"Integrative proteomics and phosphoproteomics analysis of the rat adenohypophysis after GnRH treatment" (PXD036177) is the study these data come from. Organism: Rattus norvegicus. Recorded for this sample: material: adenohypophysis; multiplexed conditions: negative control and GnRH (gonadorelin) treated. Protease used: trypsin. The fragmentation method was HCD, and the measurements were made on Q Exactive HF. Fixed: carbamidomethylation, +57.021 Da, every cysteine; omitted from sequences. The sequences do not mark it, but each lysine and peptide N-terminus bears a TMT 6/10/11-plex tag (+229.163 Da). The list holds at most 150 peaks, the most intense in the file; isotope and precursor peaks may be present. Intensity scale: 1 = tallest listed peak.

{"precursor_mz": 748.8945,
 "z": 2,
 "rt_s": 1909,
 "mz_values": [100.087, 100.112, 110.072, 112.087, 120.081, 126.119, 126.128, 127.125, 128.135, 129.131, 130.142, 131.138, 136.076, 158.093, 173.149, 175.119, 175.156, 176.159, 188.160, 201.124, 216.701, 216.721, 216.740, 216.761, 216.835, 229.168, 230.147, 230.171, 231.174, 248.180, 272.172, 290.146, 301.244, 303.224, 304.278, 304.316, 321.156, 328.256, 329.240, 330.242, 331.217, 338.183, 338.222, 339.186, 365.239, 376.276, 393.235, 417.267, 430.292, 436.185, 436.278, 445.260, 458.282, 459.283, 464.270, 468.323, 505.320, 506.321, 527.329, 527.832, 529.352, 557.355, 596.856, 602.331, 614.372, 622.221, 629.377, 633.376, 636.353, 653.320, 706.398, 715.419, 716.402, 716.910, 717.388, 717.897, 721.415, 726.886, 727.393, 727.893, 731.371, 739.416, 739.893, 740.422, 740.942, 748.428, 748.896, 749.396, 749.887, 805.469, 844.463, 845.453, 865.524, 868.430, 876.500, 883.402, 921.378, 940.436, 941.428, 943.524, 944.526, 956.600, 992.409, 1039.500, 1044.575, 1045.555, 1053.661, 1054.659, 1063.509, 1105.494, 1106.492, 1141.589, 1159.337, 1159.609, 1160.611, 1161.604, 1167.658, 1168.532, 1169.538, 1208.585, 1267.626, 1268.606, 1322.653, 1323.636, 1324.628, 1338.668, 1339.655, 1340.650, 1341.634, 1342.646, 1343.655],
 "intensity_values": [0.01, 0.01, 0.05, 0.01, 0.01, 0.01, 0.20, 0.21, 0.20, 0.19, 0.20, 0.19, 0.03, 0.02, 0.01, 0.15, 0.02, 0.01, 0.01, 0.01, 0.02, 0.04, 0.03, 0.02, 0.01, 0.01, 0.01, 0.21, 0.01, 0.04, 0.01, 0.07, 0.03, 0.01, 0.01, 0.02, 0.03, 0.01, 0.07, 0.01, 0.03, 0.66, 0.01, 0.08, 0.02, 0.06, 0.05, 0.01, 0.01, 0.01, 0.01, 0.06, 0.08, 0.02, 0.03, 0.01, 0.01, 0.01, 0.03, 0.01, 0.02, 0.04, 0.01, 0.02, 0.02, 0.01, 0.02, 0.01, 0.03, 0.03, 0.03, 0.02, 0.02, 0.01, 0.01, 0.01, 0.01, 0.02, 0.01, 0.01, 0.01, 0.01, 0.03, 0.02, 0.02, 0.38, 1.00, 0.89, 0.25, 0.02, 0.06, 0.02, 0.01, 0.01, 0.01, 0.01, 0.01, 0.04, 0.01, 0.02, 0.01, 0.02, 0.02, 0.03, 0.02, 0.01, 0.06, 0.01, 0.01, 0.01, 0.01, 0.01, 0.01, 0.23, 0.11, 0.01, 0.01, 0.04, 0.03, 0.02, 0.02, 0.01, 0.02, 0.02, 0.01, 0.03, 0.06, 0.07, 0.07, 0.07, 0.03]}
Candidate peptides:
  VEVGTEVTDYR (prob. 99%)
Elemental formula: C62[13C]4H106N15[15N]O23; Theoretical neutral mass: 1495.7721 Da; Precursor error: +1.5 ppm; Matched intensity: 69%; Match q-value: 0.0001; Order not fixed by the main ion series: none
Fragment matches: y1 +R (175.119); y2 +Y (338.183); y5 +VTD (653.320); y7 +TE (883.402); y8 +G (940.436); y9 +V (1039.500); y10 +E (1168.532); b1 +V (329.240); b2 +E (458.282); b3 +V (557.355); b4 +G (614.372); b5 +T (715.419); b6 +E (844.463); b7 +V (943.524); b8 +T (1044.575); b9 +D (1159.609); b10 +Y (1322.653); y1-NH3 (158.093); y2-NH3 (321.156); y3-NH3 (436.185); b9-H2O (1141.589); a1 (301.244); a2 (430.292); a3 (529.352); p-H2O²⁺ (739.893); p²⁺ (748.896); VT internal (201.124); imm R-NH3 (112.087); imm Y (136.076); whole tag (230.171); tag reporter (126.119); tag reporter (126.128); tag reporter (127.125); tag reporter (128.135); tag reporter (129.131); tag reporter (130.142); tag reporter (131.138); whole tag+i (231.174); b1+i (330.242); y2+i (339.186); b2+i (459.283); p²⁺+i (749.396); b7+i (944.526); b9+i (1160.611); y10+i (1169.538)
Another precursor seems to contribute: YLAEVACGDDR/2 at m/z 749.37, with y2 (290.146); b2 (506.321); y5 (622.221); b4 (706.398); b5 (805.469); b6 (876.500); y8 (921.378); y9 (992.409); y10 (1105.494); b9 (1208.585)